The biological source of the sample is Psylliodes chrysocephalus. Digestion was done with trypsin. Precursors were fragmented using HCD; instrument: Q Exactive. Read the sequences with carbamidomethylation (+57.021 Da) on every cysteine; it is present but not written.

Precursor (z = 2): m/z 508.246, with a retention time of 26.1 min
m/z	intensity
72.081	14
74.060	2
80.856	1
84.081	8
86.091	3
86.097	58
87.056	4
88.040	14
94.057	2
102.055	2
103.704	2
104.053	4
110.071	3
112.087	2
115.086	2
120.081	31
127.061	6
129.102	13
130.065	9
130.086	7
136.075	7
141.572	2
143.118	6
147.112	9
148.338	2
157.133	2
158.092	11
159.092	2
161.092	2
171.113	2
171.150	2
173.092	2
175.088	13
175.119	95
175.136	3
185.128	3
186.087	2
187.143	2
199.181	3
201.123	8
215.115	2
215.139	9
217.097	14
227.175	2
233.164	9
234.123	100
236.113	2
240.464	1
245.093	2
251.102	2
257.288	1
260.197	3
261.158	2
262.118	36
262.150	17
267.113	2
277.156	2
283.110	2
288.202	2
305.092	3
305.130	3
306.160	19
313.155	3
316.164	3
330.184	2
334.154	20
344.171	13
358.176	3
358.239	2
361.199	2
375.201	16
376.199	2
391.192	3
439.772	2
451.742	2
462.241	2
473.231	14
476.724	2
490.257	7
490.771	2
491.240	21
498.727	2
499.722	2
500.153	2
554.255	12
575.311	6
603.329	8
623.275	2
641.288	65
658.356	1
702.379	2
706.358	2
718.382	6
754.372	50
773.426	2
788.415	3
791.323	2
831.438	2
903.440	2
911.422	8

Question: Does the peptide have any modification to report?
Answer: No, none.

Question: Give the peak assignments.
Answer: 175.119 [y1 +R], 262.150 [y2 +S], 391.192 [y3 +E], 554.255 [y4 +Y], 641.288 [y5 +S], 754.372 [y6 +I], 262.118 [b2 +NF], 375.201 [b3 +I], 158.092 [y1-NH3], 623.275 [y5-H2O], 245.093 [b2-NH3], 358.176 [b3-NH3], 87.056 [a1], 234.123 [a2], 201.123 [IS internal], 233.164 [FI-CO internal], 251.102 [SY internal], 261.158 [FI internal], 86.097 [immonium L/I], 102.055 [immonium E], 112.087 [immonium R-NH3], 120.081 [immonium F], 136.075 [immonium Y]

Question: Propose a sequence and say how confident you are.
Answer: NFISYESR
Confidence in the match: almost certain